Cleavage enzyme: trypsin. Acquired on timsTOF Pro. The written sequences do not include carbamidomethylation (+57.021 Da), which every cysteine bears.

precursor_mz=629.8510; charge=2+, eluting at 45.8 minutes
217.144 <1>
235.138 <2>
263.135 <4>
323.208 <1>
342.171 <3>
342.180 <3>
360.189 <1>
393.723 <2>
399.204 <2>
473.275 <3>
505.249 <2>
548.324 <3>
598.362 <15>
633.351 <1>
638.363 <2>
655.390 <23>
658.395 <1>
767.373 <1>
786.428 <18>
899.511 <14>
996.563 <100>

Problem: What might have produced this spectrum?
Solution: {"YVPLMGPLNVR": "99%"}

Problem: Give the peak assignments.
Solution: [(598.362, "y5"), (655.390, "y6"), (786.428, "y7"), (393.723, "y7²⁺"), (899.511, "y8"), (996.563, "y9"), (548.324, "y10²⁺"), (263.135, "b2"), (360.189, "b3"), (473.275, "b4"), (638.363, "y6-NH3"), (342.180, "b3-H2O"), (399.204, "int. PLMG")]

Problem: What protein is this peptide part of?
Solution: Outer membrane lipoprotein (CCNA_03806, A0A0H3CCK7), residues 177 to 187.

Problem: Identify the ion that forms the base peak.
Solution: m/z 996.563 is labelled y9, which refers to the last 9 residues (PLMGPLNVR), charge 1+.

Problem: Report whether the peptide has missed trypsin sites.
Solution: No missed cleavages.

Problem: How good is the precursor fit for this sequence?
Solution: We calculate m/z 629.8525, so the error is -2.3 ppm.